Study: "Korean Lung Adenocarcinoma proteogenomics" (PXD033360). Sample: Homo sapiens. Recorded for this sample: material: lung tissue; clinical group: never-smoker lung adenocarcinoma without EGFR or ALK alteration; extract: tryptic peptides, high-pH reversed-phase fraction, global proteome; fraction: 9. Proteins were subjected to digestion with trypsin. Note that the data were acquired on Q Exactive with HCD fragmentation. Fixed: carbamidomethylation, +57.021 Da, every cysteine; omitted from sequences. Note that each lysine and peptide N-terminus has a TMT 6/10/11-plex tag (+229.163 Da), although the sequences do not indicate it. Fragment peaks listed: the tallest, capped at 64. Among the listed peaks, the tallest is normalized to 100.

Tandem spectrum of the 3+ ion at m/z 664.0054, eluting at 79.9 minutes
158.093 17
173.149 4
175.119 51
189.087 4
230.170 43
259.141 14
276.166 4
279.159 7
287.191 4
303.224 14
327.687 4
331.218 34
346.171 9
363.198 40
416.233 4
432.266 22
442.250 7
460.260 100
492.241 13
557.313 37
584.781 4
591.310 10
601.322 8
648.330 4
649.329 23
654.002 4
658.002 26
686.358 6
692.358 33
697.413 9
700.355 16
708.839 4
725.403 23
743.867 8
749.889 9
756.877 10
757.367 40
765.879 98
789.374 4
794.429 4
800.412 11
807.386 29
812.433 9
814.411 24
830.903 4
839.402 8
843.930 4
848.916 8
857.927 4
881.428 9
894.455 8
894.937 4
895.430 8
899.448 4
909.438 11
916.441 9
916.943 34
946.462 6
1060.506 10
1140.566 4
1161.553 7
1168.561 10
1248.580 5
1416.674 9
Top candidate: TEPPASTNRDTVESTR (secure)
Modifications: only the fixed ones | Molecular formula: C78[13C]4H137N24[15N]O32 | Share of listed intensity explained: 80% | Backbone bonds with an ion: 12 of 15 | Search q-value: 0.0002
Identified fragments:
158.093 17 y1-NH3
173.149 4 ?
175.119 51 y1
189.087 4 ST internal
230.170 43 cleaved tag
259.141 14 y2-NH3
276.166 4 y2
279.159 7 ?
287.191 4 ?
303.224 14 a1
327.687 4 ?
331.218 34 b1
346.171 9 y3-NH3
363.198 40 y3
416.233 4 ?
432.266 22 a2
442.250 7 b2-H2O
460.260 100 b2
492.241 13 y4
557.313 37 b3
584.781 4 ?
591.310 10 y5
601.322 8 ?
648.330 4 ?
649.329 23 ?
654.002 4 ?
658.002 26 prec-H2O+++
686.358 6 ?
692.358 33 y6
697.413 9 a5
700.355 16 b11++
708.839 4 y13-NH3++
725.403 23 b5
743.867 8 ?
749.889 9 b12++
756.877 10 y14-H2O++
757.367 40 y14-NH3++
765.879 98 y14++
789.374 4 y7-H2O
794.429 4 b6-H2O
800.412 11 ?
807.386 29 y7
812.433 9 b6
814.411 24 b13++
830.903 4 ?
839.402 8 ?
843.930 4 ?
848.916 8 b14-H2O++
857.927 4 b14++
881.428 9 ?
894.455 8 ?
894.937 4 ?
895.430 8 ?
899.448 4 b15-H2O++
909.438 11 ?
916.441 9 ?
916.943 34 ?
946.462 6 y8-NH3
1060.506 10 y9-NH3
1140.566 4 ?
1161.553 7 y10-NH3
1168.561 10 ?
1248.580 5 y11-NH3
1416.674 9 y13-NH3